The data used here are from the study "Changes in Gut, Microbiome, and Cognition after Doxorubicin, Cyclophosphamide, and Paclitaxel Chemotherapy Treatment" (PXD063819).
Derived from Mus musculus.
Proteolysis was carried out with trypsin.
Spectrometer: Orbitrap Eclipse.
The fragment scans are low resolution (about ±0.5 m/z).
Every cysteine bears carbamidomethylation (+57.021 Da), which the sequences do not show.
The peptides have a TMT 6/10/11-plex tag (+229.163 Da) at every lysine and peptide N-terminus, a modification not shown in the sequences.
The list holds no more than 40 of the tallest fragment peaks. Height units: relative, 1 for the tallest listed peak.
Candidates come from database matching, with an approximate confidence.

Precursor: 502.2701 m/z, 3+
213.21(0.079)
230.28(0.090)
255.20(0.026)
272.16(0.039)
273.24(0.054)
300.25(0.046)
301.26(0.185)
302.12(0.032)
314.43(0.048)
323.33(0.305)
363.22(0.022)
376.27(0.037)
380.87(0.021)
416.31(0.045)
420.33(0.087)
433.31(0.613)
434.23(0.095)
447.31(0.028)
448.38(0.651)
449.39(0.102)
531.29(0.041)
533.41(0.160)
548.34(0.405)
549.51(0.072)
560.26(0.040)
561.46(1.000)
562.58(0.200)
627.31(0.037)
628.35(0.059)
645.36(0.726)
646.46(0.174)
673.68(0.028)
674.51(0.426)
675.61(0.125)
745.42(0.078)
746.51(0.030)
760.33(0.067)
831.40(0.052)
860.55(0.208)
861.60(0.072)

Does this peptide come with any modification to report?
Modifications to report: none.

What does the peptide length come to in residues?
Length: 12 residues.

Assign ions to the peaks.
272.16 → y2-NH3
273.24 → a1
301.26 → b1
323.33 → y6^2
376.27 → y3
380.87 → y7^2
420.33 → a2
433.31 → y4
434.23 → y4 M+1
448.38 → b2
449.39 → b2 M+1
531.29 → y5-NH3
533.41 → a3
548.34 → y5
549.51 → y5 M+1
561.46 → b3
562.58 → b3 M+1
627.31 → y6-H2O
628.35 → y6-NH3
645.36 → y6
646.46 → y6 M+1
674.51 → b4
675.61 → b4 M+1
745.42 → b5
746.51 → b5 M+1
760.33 → y7
831.40 → y8
860.55 → b6
861.60 → b6 M+1

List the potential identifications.
AFILADPDGSNR (confidence 99%)

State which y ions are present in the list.
y3, y4, y5, y6, y7 and y8.